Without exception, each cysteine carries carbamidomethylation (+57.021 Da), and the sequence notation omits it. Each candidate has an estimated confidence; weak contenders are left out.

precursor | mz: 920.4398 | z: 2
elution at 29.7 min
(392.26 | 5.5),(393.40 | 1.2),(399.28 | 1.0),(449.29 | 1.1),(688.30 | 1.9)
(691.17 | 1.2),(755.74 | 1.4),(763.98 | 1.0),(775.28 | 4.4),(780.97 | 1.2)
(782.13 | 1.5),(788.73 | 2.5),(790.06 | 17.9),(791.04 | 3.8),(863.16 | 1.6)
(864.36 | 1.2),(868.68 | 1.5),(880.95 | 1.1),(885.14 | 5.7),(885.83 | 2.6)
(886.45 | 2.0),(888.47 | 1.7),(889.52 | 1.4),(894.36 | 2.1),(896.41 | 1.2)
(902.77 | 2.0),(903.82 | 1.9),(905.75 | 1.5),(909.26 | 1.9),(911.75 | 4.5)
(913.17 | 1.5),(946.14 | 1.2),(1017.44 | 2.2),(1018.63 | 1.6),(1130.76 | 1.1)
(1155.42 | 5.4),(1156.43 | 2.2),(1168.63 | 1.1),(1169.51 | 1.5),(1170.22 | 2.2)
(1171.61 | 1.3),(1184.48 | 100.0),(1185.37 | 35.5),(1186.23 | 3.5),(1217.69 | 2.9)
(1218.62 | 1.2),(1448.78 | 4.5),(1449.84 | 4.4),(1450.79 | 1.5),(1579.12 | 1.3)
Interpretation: NFPTYSLEISSMASHR - highly likely
Mods: none
Calculated mass: 1838.8621 Da
Mass error: +1.6 ppm
Cleavages seen: 4 of 15
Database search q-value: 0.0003
Labelled peaks:
790.06,y14^2+
775.28,y7
1217.69,y11
1017.44,y9
1018.63,y9 13C
1218.62,y11 13C

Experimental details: Organism: Eubacterium limosum. Experimental condition: strain: ATCC 8486; material: cells; medium: defined medium with 50 mM proline betaine; treatment: growth substrate proline betaine. Proteins were digested with trypsin. MS used: Orbitrap Fusion. Fragment tolerance: 0.5 m/z.